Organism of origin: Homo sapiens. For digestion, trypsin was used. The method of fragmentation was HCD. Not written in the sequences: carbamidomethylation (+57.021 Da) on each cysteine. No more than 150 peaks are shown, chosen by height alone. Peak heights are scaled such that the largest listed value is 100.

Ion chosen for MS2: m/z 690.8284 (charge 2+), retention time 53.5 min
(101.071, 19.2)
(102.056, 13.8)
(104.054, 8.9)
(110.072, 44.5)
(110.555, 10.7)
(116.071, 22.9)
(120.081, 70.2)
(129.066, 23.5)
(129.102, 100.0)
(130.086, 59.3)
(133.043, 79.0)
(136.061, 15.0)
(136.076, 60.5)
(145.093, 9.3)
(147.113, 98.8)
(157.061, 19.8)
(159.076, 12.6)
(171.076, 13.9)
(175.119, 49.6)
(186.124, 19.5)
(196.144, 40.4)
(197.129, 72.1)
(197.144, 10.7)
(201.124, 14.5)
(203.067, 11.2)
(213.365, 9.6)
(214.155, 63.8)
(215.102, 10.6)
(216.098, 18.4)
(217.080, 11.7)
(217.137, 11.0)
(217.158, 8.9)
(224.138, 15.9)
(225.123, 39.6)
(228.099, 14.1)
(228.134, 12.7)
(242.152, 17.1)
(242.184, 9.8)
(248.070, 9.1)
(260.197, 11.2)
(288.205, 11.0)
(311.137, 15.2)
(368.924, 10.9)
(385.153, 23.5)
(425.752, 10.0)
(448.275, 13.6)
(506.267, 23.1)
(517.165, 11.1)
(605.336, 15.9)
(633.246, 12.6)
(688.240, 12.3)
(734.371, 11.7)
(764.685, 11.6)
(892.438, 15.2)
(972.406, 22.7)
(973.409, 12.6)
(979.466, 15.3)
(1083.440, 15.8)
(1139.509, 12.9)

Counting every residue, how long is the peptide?
Peptide length = 12 residues.

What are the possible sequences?
QLCSSAEVDMIK
Certainty: near certain, 99%

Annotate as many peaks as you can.
101.071 a_1
102.056 imm. E
104.054 imm. M
129.102 y_1-18
130.086 y_1-17
133.043 imm. C(cam)
147.113 y_1
214.155 a_2
224.138 b_2-18
225.123 b_2-17
242.152 b_2
242.184 y_2-18
260.197 y_2
385.153 b_3-17
506.267 y_4
605.336 y_5
734.371 y_6
892.438 y_8
972.406 b_9-18
973.409 b_9-18 M+1
979.466 y_9
1139.509 y_10

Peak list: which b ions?
b2.